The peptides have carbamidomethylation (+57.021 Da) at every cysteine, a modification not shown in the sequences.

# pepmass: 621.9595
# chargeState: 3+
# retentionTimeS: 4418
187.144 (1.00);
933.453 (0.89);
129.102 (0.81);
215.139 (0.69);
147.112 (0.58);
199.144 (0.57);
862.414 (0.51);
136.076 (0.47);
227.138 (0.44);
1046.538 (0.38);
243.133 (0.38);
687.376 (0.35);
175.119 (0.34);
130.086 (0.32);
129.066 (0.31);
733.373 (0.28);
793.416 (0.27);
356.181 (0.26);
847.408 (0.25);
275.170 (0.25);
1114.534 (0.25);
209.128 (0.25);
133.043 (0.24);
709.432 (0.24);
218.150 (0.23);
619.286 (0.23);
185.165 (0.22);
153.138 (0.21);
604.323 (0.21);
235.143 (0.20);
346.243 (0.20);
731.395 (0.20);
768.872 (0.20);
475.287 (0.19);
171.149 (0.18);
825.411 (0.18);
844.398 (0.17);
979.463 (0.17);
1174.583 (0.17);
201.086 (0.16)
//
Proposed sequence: (ac)-IAECSSQLAEEEEKAK (0.90)
PTMs: acetylation on the N-terminus
Precursor mass error: -0.1 ppm
Explained intensity: 51%
Protein: Myosin-10 (Myh10, Q61879)
Position in protein: 1008-1023
Taxon: Mus musculus
Order not fixed by the main ion series: I1-A2, C4-S6
Fragment assignments:
129.102	y(1)-H2O
130.086	y(1)-NH3
133.043	imm(C(cam))
147.112	y(1)
199.144	a(2)
201.086	int(AE)
209.128	b(2)-H2O
218.150	y(2)
227.138	b(2)
346.243	y(3)
356.181	b(3)
475.287	y(4)
604.323	y(5)
733.373	y(6)
844.398	y(7)-H2O
862.414	y(7)
933.453	y(8)
1046.538	y(9)
1174.583	y(10)

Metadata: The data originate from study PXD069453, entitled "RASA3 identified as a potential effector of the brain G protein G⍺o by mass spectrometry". The sample is from Mus musculus. Conditions of this sample: material: whole brain lysate immunoprecipitate; treatment: anti-Gαo IP, GTPγS; dose: 100 µM nucleotide; extract: gel plug in-gel tryptic digest. Protein digestion was performed with trypsin. Instrument used: Q Exactive Plus.